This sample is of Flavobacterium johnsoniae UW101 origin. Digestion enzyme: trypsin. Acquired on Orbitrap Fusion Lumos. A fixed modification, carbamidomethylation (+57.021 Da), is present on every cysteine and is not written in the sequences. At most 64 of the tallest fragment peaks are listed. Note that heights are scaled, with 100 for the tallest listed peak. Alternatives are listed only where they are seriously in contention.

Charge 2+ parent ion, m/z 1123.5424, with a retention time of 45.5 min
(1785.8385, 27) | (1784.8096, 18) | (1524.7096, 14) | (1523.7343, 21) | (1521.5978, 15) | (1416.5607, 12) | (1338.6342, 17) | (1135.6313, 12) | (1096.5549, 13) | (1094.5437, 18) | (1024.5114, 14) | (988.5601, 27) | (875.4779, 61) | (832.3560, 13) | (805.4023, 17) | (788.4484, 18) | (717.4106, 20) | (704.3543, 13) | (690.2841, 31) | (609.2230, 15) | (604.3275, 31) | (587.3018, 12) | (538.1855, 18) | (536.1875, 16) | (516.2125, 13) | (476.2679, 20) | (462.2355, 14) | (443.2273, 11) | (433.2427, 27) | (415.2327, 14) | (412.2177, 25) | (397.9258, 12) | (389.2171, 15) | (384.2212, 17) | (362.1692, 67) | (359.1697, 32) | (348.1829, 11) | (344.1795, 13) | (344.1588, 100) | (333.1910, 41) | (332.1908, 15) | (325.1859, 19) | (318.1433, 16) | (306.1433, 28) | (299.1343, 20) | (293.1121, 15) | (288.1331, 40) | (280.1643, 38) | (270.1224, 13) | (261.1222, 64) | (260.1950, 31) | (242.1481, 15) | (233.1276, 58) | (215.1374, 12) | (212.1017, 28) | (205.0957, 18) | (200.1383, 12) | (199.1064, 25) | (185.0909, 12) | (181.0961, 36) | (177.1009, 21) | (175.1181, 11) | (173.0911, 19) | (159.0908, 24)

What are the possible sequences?
GFTAQAFCNNFISAIQTDLK 99%

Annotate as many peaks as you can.
m/z 875.4779: y_8
m/z 288.1331: b_3-H2O
m/z 359.1697: b_4-H2O
m/z 260.1950: y_2
m/z 604.3275: y_5
m/z 306.1433: b_3
m/z 988.5601: y_9
m/z 177.1009: a_2
m/z 1523.7343: y_13
m/z 717.4106: y_6
m/z 476.2679: y_4
m/z 205.0957: b_2
m/z 788.4484: y_7
m/z 536.1875: int(FCNN)
m/z 462.2355: int(NFIS)
m/z 587.3018: y_5-NH3
m/z 1135.6313: y_10

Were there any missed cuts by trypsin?
No.